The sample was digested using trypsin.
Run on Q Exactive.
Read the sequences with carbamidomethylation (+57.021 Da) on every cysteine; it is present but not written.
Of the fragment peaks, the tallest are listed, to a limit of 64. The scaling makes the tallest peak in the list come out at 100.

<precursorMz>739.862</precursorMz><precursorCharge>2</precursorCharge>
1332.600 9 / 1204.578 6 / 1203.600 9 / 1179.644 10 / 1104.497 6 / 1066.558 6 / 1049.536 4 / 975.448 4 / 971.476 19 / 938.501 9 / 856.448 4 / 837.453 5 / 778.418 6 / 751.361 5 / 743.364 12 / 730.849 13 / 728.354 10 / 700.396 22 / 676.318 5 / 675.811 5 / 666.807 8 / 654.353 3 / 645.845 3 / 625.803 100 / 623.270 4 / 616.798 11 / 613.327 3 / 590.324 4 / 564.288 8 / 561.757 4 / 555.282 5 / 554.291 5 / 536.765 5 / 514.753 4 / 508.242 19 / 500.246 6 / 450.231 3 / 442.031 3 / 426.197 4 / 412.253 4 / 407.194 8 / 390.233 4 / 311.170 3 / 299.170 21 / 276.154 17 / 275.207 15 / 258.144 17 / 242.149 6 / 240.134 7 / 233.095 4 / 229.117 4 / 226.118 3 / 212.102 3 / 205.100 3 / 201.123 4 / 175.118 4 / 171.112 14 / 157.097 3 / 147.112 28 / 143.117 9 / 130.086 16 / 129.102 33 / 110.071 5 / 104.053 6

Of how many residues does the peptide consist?
12 residues.

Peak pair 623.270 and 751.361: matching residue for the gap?
The step is 128.091; lysine (K) has residue mass 128.095 and matches it.

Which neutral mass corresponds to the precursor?
(m/z − 1.00728) × 2 = 1477.709 Da.

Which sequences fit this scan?
LDLRDDKDTMEK
Probability correct: 99%

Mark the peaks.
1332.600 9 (b11) / 1204.578 6 (?) / 1203.600 9 (?) / 1179.644 10 (?) / 1104.497 6 (?) / 1066.558 6 (?) / 1049.536 4 (?) / 975.448 4 (?) / 971.476 19 (b8) / 938.501 9 (?) / 856.448 4 (b7) / 837.453 5 (?) / 778.418 6 (?) / 751.361 5 (y6) / 743.364 12 (?) / 730.849 13 (precursor-H2O 2+) / 728.354 10 (b6) / 700.396 22 (?) / 676.318 5 (?) / 675.811 5 (?) / 666.807 8 (b11 2+) / 654.353 3 (?) / 645.845 3 (?) / 625.803 100 (y10 2+) / 623.270 4 (y5) / 616.798 11 (y10-H2O 2+) / 613.327 3 (b5) / 590.324 4 (?) / 564.288 8 (?) / 561.757 4 (?) / 555.282 5 (?) / 554.291 5 (?) / 536.765 5 (b9 2+) / 514.753 4 (?) / 508.242 19 (y4) / 500.246 6 (internal DLRD) / 450.231 3 (?) / 442.031 3 (?) / 426.197 4 (?) / 412.253 4 (?) / 407.194 8 (y3) / 390.233 4 (?) / 311.170 3 (?) / 299.170 21 (?) / 276.154 17 (y2) / 275.207 15 (?) / 258.144 17 (y2-H2O) / 242.149 6 (?) / 240.134 7 (?) / 233.095 4 (internal TM) / 229.117 4 (b2) / 226.118 3 (?) / 212.102 3 (?) / 205.100 3 (internal TM-CO) / 201.123 4 (a2) / 175.118 4 (?) / 171.112 14 (?) / 157.097 3 (?) / 147.112 28 (y1) / 143.117 9 (?) / 130.086 16 (y1-NH3) / 129.102 33 (y1-H2O) / 110.071 5 (?) / 104.053 6 (imm. M)
Probably co-isolated: GLQLQTHPNVDKK, 2+, precursor 739.41. Ions: b2 171.112, y2 275.207, b3 299.170, y3 390.233, b4 412.253, y6 700.396, b7 778.418, y7 837.453, y8 938.501, y9 1066.558, y10 1179.644, b11 1203.600